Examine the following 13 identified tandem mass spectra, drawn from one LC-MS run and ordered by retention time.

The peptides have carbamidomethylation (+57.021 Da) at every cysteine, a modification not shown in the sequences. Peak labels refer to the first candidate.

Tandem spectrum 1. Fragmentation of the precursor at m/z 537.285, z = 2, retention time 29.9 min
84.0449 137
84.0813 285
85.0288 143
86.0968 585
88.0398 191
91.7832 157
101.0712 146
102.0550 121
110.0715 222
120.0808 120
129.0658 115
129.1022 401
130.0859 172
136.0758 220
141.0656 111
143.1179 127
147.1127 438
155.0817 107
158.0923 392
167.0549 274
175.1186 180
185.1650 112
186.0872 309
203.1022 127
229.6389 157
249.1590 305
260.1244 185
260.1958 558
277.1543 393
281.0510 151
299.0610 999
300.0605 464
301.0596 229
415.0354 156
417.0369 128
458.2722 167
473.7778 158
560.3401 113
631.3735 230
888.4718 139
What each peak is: immonium E-18 = 84.0449 | immonium K-17 = 84.0813 | immonium L/I = 86.0968 | immonium Q = 101.0712 | immonium E = 102.0550 | y1-18 = 129.1022 | y1-17 = 130.0859 | y1 = 147.1127 | a2 = 158.0923 | b2 = 186.0872 | y2 = 260.1958 | y5 = 560.3401 | y6 = 631.3735 | y8 = 888.4718
Hits:
#1 NAEQAATQLK (prob. 0.99)

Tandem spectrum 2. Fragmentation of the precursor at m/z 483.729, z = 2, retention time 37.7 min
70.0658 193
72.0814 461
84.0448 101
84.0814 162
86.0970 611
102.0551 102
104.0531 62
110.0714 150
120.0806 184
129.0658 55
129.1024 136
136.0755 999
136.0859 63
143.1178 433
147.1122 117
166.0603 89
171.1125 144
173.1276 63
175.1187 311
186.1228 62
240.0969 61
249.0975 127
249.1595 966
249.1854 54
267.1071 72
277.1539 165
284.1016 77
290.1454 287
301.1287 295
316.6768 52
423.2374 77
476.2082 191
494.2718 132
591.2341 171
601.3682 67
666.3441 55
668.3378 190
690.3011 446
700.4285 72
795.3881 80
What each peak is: immonium V = 72.0814 | immonium L/I = 86.0970 | immonium Y = 136.0755 | y1 = 175.1187 | a2 = 249.1595 | b2 = 277.1539 | y2 = 290.1454 | y4 = 476.2082 | y5 = 591.2341 | y6 = 690.3011
Hits:
#1 YIVDADDR (prob. 0.99)

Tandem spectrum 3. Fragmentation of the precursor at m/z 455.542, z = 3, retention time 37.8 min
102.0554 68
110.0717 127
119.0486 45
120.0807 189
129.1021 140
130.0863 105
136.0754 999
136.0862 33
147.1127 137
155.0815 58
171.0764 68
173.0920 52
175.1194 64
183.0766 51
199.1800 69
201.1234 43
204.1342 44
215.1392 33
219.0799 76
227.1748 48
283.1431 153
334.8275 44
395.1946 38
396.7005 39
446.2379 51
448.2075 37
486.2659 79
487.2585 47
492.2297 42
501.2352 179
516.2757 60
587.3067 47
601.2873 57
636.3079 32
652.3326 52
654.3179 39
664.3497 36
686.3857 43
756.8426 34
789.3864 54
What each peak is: a1 = 102.0554 | immonium H = 110.0717 | immonium F = 120.0807 | y1-18 = 129.1021 | y1-17 = 130.0863 | immonium Y = 136.0754 | y1 = 147.1127 | a2 = 173.0920 | b2-18 = 183.0766 | y6(2+) = 395.1946 | y8-18(2+) = 492.2297 | y8(2+) = 501.2352 | y5 = 652.3326 | y6 = 789.3864
Hits:
#1 EAYPDHTQFEK (prob. 0.90)

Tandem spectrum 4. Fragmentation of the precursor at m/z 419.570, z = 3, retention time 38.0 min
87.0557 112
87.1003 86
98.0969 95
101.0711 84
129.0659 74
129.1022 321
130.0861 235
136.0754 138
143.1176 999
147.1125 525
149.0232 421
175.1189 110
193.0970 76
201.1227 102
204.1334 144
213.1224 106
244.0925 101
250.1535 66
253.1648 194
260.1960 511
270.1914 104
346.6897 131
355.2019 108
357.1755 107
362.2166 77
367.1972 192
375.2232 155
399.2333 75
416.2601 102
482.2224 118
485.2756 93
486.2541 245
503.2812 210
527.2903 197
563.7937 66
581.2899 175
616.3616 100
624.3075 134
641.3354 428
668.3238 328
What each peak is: immonium N = 87.0557 | immonium Q = 101.0711 | y1-18 = 129.1022 | y1-17 = 130.0861 | y1 = 147.1125 | int. QD = 244.0925 | b2-17 = 253.1648 | y2 = 260.1960 | b2 = 270.1914 | int. LQD = 357.1755 | y3 = 375.2232 | b3 = 399.2333 | y4-18 = 485.2756 | y4-17 = 486.2541 | y4 = 503.2812 | b4 = 527.2903 | y9-17(2+) = 563.7937 | y5 = 616.3616 | b5-17 = 624.3075 | b5 = 641.3354
Hits:
#1 IREQNLQDIK (prob. 0.99)

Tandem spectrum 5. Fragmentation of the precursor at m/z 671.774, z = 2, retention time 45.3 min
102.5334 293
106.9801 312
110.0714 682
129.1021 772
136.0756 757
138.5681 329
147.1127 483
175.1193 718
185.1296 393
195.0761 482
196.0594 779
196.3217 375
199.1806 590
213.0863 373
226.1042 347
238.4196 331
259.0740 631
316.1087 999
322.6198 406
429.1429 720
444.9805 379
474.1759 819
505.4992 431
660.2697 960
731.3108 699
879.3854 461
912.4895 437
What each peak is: immonium H = 110.0714 | b2-64 = 213.0863 | b2-18 = 259.0740 | y2 = 316.1087 | y4 = 474.1759 | y6 = 660.2697 | y7 = 731.3108
Hits:
#1 EM(+15.99)STFASVGTHC (prob. 0.90)

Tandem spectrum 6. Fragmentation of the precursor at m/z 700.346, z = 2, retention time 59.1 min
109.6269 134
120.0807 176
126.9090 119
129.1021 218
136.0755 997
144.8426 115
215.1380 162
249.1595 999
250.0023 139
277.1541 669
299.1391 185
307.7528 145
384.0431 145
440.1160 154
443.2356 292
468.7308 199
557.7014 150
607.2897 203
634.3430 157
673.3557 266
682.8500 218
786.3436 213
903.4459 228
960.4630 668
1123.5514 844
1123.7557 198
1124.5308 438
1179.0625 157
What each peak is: immonium Y = 136.0755 | a2 = 249.1595 | b2 = 277.1541 | y6 = 673.3557 | y8 = 903.4459 | y9 = 960.4630 | y10 = 1123.5514
Hits:
#1 IYYGTEAQIGER (prob. 0.90)

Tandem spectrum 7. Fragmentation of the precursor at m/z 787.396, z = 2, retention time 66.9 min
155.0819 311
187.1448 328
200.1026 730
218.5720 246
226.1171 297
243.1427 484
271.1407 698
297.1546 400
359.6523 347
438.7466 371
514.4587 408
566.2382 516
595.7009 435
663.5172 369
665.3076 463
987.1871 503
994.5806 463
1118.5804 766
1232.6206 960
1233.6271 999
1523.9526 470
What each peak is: b3 = 200.1026 | int. GPA = 226.1171 | b4 = 271.1407 | y4 = 566.2382 | y5 = 665.3076 | y10 = 1118.5804 | y12 = 1232.6206 | y12+i = 1233.6271
Hits:
#1 AGAAAGGPATLAVCVCK (prob. 0.90)

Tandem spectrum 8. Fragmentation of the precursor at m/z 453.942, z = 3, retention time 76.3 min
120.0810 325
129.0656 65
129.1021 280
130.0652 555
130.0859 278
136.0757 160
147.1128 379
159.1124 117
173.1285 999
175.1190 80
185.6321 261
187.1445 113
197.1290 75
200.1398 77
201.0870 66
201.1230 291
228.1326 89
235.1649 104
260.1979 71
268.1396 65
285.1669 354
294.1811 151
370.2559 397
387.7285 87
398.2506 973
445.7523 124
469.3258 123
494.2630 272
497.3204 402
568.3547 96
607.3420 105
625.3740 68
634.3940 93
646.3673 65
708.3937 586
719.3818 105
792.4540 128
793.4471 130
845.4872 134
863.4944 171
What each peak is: immonium F = 120.0810 | int. AG = 129.0656 | y1-18 = 129.1021 | y1-17 = 130.0859 | y1 = 147.1128 | int. NL-28 = 200.1398 | int. NL = 228.1326 | y2 = 260.1979 | b2-17 = 268.1396 | b2 = 285.1669 | a3 = 370.2559 | y7-18(2+) = 387.7285 | b3 = 398.2506 | a4 = 469.3258 | b4 = 497.3204 | b5 = 568.3547 | b6 = 625.3740 | y5 = 634.3940 | y7 = 792.4540 | y8-18 = 845.4872 | y8 = 863.4944
Hits:
#1 RQIVAGTNLFIK (prob. 0.99)

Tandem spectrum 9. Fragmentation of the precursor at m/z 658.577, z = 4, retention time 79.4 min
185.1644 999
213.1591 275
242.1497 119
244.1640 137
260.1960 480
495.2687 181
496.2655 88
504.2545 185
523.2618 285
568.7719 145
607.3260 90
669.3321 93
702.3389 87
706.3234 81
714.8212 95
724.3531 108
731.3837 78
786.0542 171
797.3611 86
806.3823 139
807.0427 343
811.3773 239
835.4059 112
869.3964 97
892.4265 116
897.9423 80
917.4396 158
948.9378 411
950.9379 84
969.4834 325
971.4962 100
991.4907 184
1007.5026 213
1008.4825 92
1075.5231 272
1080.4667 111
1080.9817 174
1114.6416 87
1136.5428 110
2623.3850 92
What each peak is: a2 = 185.1644 | b2 = 213.1591 | int. IQ = 242.1497 | y2 = 260.1960 | y4-18 = 504.2545 | y9(2+) = 568.7719 | y5 = 669.3321 | y11(2+) = 714.8212 | y6 = 806.3823 | y22(3+) = 807.0427 | y17(2+) = 948.9378 | y8-64 = 971.4962 | y9 = 1136.5428
Hits:
#1 LVSGIQHPGSAGVYETTQHFM(+15.99)DIK (prob. 0.90)

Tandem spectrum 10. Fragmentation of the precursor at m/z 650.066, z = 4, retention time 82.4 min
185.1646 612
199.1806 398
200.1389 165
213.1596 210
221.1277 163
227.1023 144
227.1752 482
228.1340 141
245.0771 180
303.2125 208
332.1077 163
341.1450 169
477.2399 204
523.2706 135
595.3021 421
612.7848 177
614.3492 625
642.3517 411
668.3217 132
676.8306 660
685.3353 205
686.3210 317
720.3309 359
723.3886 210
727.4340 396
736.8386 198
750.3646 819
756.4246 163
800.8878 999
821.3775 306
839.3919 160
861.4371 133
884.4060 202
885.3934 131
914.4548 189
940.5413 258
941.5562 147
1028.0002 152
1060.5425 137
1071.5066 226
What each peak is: a2 = 185.1646 | int. NL-28 = 200.1389 | b2 = 213.1596 | int. PE = 227.1023 | int. NL = 228.1340 | int. DE = 245.0771 | y2 = 303.2125 | int. DES = 332.1077 | int. PEN = 341.1450 | y10(2+) = 595.3021 | y11-17(2+) = 668.3217 | y11(2+) = 676.8306 | y17(3+) = 685.3353 | y12(2+) = 750.3646 | y13(2+) = 800.8878 | b8 = 884.4060 | y15(2+) = 914.4548
Hits:
#1 LVDESPENLTFYSENVDRADRK (prob. 0.90)

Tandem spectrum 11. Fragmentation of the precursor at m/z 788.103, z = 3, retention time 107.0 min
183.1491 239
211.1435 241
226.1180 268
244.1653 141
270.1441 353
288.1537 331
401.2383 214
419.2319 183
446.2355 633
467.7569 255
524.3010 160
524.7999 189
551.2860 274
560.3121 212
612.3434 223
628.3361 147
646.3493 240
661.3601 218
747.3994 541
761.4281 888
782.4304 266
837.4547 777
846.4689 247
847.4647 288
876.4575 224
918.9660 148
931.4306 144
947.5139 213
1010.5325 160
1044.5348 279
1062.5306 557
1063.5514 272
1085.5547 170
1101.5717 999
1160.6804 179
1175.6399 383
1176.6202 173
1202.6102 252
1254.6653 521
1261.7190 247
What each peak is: b8(2+) = 419.2319 | b9(2+) = 467.7569 | b10(2+) = 524.3010 | b10(2+)+i = 524.7999 | y10(2+) = 551.2860 | b6 = 612.3434 | y7 = 761.4281 | prec-17(3+) = 782.4304 | b8 = 837.4547 | y8 = 876.4575 | y10 = 1101.5717 | b11 = 1160.6804 | y11 = 1202.6102 | b12 = 1261.7190
Hits:
#1 RPGTLSPQPLLTPQDPAALSFR (prob. 0.90)

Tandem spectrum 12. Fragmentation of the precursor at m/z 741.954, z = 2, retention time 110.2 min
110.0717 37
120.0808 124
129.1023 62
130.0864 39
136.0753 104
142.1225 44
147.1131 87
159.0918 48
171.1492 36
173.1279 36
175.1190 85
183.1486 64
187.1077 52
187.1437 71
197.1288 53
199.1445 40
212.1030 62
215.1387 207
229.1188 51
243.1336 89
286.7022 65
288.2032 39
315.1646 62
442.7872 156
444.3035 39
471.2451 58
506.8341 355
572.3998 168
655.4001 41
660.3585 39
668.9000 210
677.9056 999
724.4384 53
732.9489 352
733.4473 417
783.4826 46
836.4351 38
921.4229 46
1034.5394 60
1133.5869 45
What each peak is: y1-18 = 129.1023 | y1-17 = 130.0864 | y1 = 147.1131 | a2 = 215.1387 | int. ID = 229.1188 | b2 = 243.1336 | b4 = 471.2451 | y8(2+) = 506.8341 | y4 = 572.3998 | b11(2+) = 668.9000 | prec-18(2+) = 732.9489 | prec-17(2+) = 733.4473 | y6-17 = 783.4826
Hits:
#1 EIIDLVLDRIRK (prob. 0.90)

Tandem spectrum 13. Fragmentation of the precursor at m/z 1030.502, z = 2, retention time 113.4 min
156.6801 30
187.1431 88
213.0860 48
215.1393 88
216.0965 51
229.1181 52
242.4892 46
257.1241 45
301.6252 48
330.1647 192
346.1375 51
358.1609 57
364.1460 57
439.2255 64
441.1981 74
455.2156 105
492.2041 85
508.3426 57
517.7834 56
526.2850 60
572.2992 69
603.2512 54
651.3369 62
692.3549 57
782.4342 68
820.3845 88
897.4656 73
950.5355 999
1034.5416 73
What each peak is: a2 = 187.1431 | b2 = 215.1393 | b3 = 330.1647 | y4-18 = 346.1375 | int. DIE = 358.1609 | y4 = 364.1460 | int. DIEP = 455.2156 | y5 = 492.2041 | b5 = 572.2992 | b6-18 = 651.3369 | y8 = 820.3845 | b8 = 897.4656
Hits:
#1 TIDIEPDIETLLSQQSGNS (prob. 0.90)

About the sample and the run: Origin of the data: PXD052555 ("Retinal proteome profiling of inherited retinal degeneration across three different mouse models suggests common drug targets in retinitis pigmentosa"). Species of origin: Mus musculus. Retinal proteomes of inherited retinal degeneration mouse models were compared with age- and sex-matched wild-type mice to find shared disease pathways and possible drug targets in retinitis pigmentosa. This set holds the rd10 cohort reared in darkness to postnatal day 28, then moved to cyclic light and sampled at postnatal day 38, with 6 rd10 and 6 wild-type retinas analysed by data-dependent acquisition. Experimental condition: material: retina; genotype: Pde6b rd10 homozygous; health: retinitis pigmentosa model; time: postnatal day 38; setting: dark rearing to postnatal day 28, then cyclic light rearing for 9 days; sex: male. Digestion of the proteins employed trypsin. Fragmentation was carried out by HCD, with Q Exactive as the instrument.